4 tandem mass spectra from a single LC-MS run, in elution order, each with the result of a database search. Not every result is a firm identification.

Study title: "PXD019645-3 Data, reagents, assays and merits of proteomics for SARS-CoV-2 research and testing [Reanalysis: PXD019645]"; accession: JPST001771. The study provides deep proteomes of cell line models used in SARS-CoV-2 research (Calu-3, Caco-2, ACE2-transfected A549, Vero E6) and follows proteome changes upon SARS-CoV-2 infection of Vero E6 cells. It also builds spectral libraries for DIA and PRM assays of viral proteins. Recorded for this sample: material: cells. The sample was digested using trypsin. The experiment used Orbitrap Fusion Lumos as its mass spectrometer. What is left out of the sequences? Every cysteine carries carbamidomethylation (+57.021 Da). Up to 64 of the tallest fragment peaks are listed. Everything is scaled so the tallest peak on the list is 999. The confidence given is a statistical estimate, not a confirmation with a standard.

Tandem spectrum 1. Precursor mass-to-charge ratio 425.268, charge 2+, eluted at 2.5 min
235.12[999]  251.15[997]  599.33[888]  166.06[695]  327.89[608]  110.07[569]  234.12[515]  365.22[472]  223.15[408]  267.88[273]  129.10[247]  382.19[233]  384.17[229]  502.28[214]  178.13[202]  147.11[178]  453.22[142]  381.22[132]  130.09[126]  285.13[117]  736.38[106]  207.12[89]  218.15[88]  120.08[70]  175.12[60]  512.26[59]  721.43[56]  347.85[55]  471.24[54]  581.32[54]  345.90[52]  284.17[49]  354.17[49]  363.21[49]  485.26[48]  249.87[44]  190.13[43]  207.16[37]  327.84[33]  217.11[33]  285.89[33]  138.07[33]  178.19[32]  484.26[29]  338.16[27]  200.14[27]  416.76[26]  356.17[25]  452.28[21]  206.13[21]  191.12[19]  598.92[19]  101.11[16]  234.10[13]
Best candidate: unassigned

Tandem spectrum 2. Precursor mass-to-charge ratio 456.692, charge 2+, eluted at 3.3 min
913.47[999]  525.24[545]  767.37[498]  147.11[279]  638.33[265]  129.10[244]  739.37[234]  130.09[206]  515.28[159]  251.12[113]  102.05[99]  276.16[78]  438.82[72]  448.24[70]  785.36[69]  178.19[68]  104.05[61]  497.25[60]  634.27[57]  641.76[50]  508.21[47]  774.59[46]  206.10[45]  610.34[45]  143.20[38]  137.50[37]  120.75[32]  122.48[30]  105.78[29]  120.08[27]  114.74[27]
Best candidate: none found

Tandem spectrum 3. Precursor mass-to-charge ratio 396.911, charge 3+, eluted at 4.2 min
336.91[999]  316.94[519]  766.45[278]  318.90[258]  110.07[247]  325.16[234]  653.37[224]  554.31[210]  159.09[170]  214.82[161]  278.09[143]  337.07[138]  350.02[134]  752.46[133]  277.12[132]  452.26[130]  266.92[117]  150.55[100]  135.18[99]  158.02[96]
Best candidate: no confident match

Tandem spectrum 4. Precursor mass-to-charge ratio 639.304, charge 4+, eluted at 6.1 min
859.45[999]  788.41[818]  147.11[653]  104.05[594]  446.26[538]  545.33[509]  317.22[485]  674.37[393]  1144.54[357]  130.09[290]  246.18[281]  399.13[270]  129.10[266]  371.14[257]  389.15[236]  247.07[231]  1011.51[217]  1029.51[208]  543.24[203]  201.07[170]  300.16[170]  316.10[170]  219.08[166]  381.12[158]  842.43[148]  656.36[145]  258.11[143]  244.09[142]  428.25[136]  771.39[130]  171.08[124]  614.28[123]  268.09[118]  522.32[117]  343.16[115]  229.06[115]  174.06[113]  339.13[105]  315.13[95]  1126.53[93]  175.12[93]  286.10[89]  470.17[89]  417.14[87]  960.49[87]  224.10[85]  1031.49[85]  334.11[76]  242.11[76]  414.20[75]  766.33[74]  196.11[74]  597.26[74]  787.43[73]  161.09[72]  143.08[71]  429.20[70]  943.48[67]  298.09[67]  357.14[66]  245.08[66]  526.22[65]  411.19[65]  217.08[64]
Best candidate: unidentified